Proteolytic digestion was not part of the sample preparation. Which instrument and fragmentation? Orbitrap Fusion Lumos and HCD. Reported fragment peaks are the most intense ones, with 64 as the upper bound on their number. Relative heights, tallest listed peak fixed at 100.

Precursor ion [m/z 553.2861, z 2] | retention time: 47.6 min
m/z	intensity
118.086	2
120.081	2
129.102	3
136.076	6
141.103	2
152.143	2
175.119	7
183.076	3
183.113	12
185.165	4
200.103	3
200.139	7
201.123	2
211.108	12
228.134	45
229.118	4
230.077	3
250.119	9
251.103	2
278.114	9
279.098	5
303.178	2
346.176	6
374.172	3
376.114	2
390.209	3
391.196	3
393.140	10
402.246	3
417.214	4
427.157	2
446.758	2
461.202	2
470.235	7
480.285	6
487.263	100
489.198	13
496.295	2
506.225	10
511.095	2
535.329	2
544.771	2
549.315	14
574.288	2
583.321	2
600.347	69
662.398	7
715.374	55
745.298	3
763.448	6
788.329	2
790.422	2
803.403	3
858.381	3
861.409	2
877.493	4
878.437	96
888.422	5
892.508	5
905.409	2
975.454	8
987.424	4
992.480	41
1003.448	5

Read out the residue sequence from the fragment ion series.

The 2+ precursor ion, m/z 553.2861, has neutral mass 1104.558 Da.

The y ladder begins at 19.018 (water plus a proton) and is read from the C-terminus:
y1 175.119: +156.101 = R
y3 390.209: +215.090 = tentatively N + T, or Q + S, order unknown
y4 487.263: +97.054 = P
y5 600.347: +113.084 = L/I
y6 715.374: +115.027 = D
y7 878.437: +163.063 = Y
y8 992.480: +114.043 = N
The whole peptide (MH+) lies 113.08 above the last y ion, matching L/I

b ladder from the N-terminus, baseline proton = 1.007:
b2 228.134: +227.127 = tentatively A + R, or L/I + N, or Q + V, order unknown
b3 391.196: +163.062 = Y
b4 506.225: +115.029 = D

From these steps alone: LNYDLP<215.090>R. I and L are not distinguished.

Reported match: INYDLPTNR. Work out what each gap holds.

The gap of 215.090 is TN, calculated 215.091.
Total: 1104.556 Da calculated, 1104.558 Da from the precursor.

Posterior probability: 99%
Assigned peaks:
- y1, 175.119
- y3, 390.209
- y4, 487.263
- y5, 600.347
- y6, 715.374
- y7, 878.437
- y8, 992.480
- b2, 228.134
- b3, 391.196
- b4, 506.225
- y4-NH3, 470.235
- y5-NH3, 583.321
- y7-NH3, 861.409
- y8-NH3, 975.454
- b2-NH3, 211.108
- b3-NH3, 374.172
- b4-NH3, 489.198
- a2, 200.139
- precursor-NH3++, 544.771
- internal DL-CO, 201.123
- internal DL, 229.118
- internal NY-CO, 250.119
- internal YD-CO, 251.103
- internal NY, 278.114
- internal YD, 279.098
- internal NYD, 393.140
- imm(Y), 136.076